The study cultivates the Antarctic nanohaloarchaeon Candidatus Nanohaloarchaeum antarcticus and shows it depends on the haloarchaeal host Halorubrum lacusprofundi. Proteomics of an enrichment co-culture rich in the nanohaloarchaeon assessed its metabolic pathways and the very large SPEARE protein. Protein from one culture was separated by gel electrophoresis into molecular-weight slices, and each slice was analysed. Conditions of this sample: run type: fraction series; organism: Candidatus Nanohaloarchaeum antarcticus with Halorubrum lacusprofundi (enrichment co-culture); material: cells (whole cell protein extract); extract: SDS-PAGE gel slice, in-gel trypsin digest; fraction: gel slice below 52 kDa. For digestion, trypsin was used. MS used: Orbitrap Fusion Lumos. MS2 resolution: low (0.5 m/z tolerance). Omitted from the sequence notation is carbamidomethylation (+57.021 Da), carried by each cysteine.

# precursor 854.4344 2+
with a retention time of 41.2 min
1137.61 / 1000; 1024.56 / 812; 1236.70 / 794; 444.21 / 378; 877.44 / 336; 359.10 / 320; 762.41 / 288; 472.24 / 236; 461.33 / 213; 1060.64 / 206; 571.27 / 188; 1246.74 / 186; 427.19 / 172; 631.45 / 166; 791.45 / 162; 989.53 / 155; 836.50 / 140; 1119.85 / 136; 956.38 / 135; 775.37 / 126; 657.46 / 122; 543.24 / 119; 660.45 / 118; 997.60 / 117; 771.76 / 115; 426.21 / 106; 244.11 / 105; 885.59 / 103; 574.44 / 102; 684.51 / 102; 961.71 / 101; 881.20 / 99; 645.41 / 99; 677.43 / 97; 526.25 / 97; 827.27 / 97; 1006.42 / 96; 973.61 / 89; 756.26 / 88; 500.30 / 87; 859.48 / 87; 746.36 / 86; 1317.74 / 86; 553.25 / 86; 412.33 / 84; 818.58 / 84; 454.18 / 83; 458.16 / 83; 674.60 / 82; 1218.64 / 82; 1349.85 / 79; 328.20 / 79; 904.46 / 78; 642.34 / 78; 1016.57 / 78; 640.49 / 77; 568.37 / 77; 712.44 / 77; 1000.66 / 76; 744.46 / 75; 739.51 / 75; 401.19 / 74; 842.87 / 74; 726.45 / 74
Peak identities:
- 461.33: y4
- 574.44: y5 +L
- 631.45: y6 +G
- 762.41: y7 +M
- 877.44: y8 +D
- 1024.56: y9 +F
- 1137.61: y10 +I
- 1236.70: y11 +V
- 1349.85: y12 +I
- 244.11: b3 +AGD
- 359.10: b4 +D
- 472.24: b5 +I
- 571.27: b6 +V
- 684.51: b7 +I
- 744.46: y7-H2O
- 859.48: y8-H2O
- 1218.64: y11-H2O
- 454.18: b5-H2O
- 553.25: b6-H2O
- 444.21: a5
- 543.24: a6
Candidate: AGDDIVIFDMGLNLSK
Confidence in the match: 99%
Not ruled out: n/a
Precursor error: -0.4 ppm | Explained intensity: 56% | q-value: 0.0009 | Order not shown by the fragments: A1-D3, N13-K16